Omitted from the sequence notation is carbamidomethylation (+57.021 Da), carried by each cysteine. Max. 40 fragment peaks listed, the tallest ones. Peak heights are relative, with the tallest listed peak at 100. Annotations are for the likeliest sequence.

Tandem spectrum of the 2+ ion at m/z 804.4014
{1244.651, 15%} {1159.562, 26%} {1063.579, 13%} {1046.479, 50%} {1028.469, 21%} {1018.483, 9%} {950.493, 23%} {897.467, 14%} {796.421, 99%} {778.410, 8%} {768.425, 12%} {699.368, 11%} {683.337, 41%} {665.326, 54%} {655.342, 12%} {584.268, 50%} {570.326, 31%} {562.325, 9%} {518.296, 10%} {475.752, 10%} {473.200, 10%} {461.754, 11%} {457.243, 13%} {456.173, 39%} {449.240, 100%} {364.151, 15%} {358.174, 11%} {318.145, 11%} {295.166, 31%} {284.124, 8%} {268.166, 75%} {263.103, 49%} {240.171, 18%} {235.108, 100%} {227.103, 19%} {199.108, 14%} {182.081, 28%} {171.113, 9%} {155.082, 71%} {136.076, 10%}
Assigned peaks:
136.08,immonium Y
182.08,y_1
235.11,a_2
263.10,b_2
268.17,internal-IPG
284.12,internal-PEG
295.17,y_2
358.17,internal-GGDK
364.15,b_3
449.24,y_4
456.17,internal-PEGGD
562.33,y_5
584.27,internal-PEGGDK
1018.48,a_10
1028.47,b_10-H2O
1046.48,b_10
1159.56,b_11
1244.65,y_12
Peptide candidates: {"DFTPEGGDKVIPGLY": 0.90}
Molecular formula: C74H110N16O24
Precursor error: +0.2 ppm
Share of listed intensity explained: 56%
Bonds covered: 6 of 14
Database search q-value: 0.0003
Neutral mass: 1606.788 Da

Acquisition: Sampled organism(s): Caenorhabditis elegans. The sample: strain: syp-4::ha(ie29); gfp::cosa-1(meIs8); genotype: HA-tagged SYP-4, GFP-tagged COSA-1; material: meiotic nuclei from germline; time: young adult (48 hours after L1); medium: peptone-enriched nematode growth medium with E. coli OP50; treatment: bait: anti-HA antibody (SYP-4::HA); extract: anti-HA immunoprecipitation, in-gel digestion. enzyme=chymotrypsin.